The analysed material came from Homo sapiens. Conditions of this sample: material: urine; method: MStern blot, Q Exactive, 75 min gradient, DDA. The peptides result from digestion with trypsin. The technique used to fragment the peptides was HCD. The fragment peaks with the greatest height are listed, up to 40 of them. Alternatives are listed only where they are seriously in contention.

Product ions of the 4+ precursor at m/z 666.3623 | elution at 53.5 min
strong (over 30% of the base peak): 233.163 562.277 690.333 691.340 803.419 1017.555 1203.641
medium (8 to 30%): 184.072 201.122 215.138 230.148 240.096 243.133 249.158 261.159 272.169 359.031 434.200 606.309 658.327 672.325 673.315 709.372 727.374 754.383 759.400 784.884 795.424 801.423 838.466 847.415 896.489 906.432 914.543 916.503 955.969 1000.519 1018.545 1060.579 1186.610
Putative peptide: FLEQQNKVLETKWTLLQEQGTK via the M+1 peak
Posterior probability: 0.90
Molecular formula: C120H193N31O37 | Matched intensity: 63% | Bonds covered: 7 of 21
Peak labels: a2 = 233.163 | y9 = 1017.555 | y7 = 803.419 | y10 = 1203.641 | y6 iso1 = 691.340 | y6 = 690.333 | y5 = 562.277 | b10-H2O^2 = 606.309 | y8 = 916.503 | y6-H2O = 672.325 | b2 = 261.159 | y6-NH3 = 673.315 | internal LE = 243.133 | internal TL = 215.138 | y9-NH3 = 1000.519 | y2-H2O = 230.148 | y10-NH3 = 1186.610